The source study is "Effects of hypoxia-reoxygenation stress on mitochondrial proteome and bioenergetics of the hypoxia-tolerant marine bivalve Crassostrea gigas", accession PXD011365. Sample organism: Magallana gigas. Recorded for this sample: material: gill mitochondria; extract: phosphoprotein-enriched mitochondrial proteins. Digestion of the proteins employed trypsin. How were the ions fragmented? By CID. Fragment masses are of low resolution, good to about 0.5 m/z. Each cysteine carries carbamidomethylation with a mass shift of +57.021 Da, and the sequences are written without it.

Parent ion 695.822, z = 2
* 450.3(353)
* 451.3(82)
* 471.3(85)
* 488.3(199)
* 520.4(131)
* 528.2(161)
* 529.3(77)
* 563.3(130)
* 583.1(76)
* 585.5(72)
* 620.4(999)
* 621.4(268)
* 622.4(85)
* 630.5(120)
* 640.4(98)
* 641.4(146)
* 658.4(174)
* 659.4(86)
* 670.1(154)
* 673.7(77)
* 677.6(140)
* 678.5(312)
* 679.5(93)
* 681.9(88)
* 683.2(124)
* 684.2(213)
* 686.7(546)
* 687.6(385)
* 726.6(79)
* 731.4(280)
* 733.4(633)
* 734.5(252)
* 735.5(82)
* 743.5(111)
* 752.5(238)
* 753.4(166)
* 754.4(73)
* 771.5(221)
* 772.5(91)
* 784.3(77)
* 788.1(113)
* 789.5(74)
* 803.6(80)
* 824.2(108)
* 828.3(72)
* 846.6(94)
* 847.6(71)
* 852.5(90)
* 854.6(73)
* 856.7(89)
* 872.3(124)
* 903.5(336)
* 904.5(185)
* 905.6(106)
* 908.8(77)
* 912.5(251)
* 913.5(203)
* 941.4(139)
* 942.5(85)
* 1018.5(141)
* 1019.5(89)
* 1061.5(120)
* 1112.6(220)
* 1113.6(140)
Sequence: WGEDGLLGICDR [0.99]
Elemental formula: C59H91N17O20S
Intensity explained: 46%
Bond coverage: 7 of 11
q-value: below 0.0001
Precursor neutral mass: 1389.629 Da
Interpreted peaks:
  450.3 y3
  451.3 y3+i
  488.3 b4
  563.3 y4
  620.4 y5
  621.4 y5+i
  640.4 b6-H2O
  658.4 b6
  659.4 b6+i
  686.7 precursor-H2O²⁺
  733.4 y6
  734.5 y6+i
  771.5 b7
  772.5 b7+i
  846.6 y7
  903.5 y8
  904.5 y8+i
  1018.5 y9
  1019.5 y9+i